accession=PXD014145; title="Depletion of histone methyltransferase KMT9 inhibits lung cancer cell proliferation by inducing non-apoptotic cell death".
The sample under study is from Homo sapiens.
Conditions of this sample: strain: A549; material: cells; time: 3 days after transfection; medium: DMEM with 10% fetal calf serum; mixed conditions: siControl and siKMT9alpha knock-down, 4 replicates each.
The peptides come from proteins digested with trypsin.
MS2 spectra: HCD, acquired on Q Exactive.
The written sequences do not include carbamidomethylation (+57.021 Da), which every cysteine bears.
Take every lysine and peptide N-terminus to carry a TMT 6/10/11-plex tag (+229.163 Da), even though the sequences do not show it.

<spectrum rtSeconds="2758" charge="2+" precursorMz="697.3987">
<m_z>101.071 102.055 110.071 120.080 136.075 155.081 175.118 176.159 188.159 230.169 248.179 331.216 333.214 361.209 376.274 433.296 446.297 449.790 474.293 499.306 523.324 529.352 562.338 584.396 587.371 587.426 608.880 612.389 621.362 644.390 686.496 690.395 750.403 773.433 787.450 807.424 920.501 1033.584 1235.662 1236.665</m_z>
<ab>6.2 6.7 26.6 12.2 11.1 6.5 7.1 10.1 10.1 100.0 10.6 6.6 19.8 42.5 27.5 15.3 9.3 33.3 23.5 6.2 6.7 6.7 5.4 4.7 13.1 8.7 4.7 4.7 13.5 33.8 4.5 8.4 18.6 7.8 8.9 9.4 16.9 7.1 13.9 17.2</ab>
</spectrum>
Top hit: MIFEGPNK (0.99)
Modified residues: only the fixed ones | Chemical formula: C58[13C]8H106N12[15N]2O16S | Theoretical neutral mass: 1392.7841 Da | Error: -0.9 ppm | From protein: Pre-mRNA cleavage complex 2 protein Pcf11 (PCF11, O94913) | Location: 768-775 | Residues the ladder does not order: P6-N7
Annotated peaks:
- 230.169: whole tag
- 361.209: b1
- 644.390: y4
- 376.274: y1
- 474.293: b2
- 333.214: a1
- 750.403: b4
- 920.501: y6
- 621.362: b3
- 587.371: y3
- 120.080: Imm-F
- 807.424: b5
- 446.297: a2
- 773.433: y5
- 1033.584: y7
- 102.055: Imm-E
- 155.081: int GP